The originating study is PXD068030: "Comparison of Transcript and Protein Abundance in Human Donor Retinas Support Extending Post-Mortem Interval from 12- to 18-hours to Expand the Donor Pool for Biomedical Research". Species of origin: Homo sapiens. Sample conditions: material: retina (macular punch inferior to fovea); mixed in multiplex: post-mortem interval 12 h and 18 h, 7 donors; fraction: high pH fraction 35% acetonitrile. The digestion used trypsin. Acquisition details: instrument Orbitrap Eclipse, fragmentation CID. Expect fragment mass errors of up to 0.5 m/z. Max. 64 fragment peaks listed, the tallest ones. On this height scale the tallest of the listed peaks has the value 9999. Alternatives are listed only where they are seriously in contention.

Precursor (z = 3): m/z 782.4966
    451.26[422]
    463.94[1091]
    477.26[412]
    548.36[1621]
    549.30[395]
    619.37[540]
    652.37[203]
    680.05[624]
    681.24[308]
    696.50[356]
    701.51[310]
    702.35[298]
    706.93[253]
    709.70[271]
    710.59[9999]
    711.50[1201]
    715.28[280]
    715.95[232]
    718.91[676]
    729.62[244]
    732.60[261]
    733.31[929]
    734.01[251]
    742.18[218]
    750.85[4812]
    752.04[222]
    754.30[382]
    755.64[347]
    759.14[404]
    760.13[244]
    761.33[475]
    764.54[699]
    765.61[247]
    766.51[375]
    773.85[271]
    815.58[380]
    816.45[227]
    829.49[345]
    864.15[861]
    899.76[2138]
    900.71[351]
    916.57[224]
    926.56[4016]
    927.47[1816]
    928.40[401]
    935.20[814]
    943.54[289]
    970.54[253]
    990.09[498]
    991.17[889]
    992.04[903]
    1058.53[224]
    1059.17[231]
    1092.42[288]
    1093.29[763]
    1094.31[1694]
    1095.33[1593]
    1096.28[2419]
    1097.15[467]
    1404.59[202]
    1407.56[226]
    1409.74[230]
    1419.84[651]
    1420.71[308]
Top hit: (tmtpro)-TAPGALTAK(tmtpro)PPLAPK(tmtpro) 99%
Molecular formula: C90[13C]21H188N20[15N]6O27 | Precursor mass error: +0.7 ppm | Explained intensity: 52% | Bond coverage: 11 of 14 | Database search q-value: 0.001 | Organism: Homo sapiens
Identified fragments: 451.26 -> y1; 463.94 -> y6^2+; 477.26 -> b2; 548.36 -> y2; 549.30 -> y2 isotope; 619.37 -> y3; 680.05 -> y7^2+; 710.59 -> b9^2+; 732.60 -> y4; 759.14 -> b10^2+; 815.58 -> b6; 816.45 -> b6 isotope; 829.49 -> y5; 864.15 -> b12^2+; 899.76 -> b13^2+; 916.57 -> b7; 926.56 -> y6; 927.47 -> y6 isotope; 935.20 -> y13^2+; 970.54 -> y14^2+; 1419.84 -> b9; 1420.71 -> b9 isotope